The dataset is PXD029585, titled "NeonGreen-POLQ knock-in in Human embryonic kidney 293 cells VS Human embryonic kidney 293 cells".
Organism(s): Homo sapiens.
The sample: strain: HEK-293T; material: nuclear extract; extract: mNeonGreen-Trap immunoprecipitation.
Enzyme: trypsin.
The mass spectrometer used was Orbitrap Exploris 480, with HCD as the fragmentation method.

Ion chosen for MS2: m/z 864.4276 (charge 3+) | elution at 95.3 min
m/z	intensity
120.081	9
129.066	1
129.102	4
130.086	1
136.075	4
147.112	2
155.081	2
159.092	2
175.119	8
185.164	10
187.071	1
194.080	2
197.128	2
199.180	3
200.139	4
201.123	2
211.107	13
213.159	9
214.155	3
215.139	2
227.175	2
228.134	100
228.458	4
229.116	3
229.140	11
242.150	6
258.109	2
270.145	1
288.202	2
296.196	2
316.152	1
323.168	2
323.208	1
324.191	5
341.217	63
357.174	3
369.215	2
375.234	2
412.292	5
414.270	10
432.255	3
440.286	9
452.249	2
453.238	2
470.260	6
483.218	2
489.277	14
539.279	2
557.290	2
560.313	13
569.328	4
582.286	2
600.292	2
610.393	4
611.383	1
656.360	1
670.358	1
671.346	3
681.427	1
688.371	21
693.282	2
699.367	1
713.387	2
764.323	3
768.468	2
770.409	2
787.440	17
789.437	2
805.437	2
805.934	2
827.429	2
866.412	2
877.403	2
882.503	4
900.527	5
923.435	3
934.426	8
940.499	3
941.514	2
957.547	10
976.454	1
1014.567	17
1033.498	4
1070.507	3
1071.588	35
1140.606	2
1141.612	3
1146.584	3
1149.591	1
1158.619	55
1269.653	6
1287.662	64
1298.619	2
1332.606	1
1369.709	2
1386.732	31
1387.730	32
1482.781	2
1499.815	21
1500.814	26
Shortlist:
- GEAVYQIGVEDNGLLVGLAEEEMR (90%)
Formula: C111H179N29O40S
Theoretical neutral mass: 2590.2585 Da
Explained intensity: 5%
Bonds covered: 11 of 23
Source protein: GTP-binding protein 2 (GTPBP2, Q9BX10)
Residues: 98-121
Species: Homo sapiens
Precursor neutral mass: 2590.261 Da
Order taken from the database: G1-E2, Y5-G13, E20-M23
Annotation: [(136.075, "imm. Y"), (175.119, "y1"), (187.071, "b2"), (258.109, "b3"), (357.174, "b4"), (693.282, "y5"), (764.323, "y6"), (877.403, "y7"), (934.426, "y8"), (1033.498, "y9"), (1146.584, "y10"), (1332.606, "b13")]